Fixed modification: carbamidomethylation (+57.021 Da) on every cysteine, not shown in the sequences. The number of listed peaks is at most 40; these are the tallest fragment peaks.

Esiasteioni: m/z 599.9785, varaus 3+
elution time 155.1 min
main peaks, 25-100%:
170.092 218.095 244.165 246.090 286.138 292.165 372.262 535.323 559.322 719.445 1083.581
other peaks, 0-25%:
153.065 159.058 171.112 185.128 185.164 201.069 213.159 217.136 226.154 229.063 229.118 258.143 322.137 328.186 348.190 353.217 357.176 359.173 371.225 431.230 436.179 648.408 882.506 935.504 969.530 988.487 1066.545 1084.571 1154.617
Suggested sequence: NMIDGLANSYALYKPK
Confidence: 0.99
Elemental formula: C81H128N20O24S
Theoretical neutral mass: 1796.9131 Da
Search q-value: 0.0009
Residues whose order the peaks leave open: N1-M2, D4-L6, P15-K16
Annotation: 171.112: int. GL, 185.128: int. LA, 218.095: a_2, 226.154: y_2-H2O, 229.063: b_2-NH3, 229.118: int. ID, 244.165: y_2, 246.090: b_2, 286.138: int. IDG, 292.165: int. YK, 322.137: int. SYA, 348.190: int. YAL, 357.176: int. DGLA, 359.173: b_3, 372.262: y_3, 436.179: int. ANSY, 535.323: y_4, 648.408: y_5, 719.445: y_6, 882.506: y_7, 969.530: y_8, 1066.545: y_9-NH3, 1083.581: y_9, 1154.617: y_10

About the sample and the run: Recorded for this sample: organism: Trichodesmium; material: colonies of mixed morphology; setting: open ocean surface, subtropical Atlantic; extract: SDS protein extract, tryptic digest. Digestion: trypsin. The instrument in this experiment was Q Exactive HF.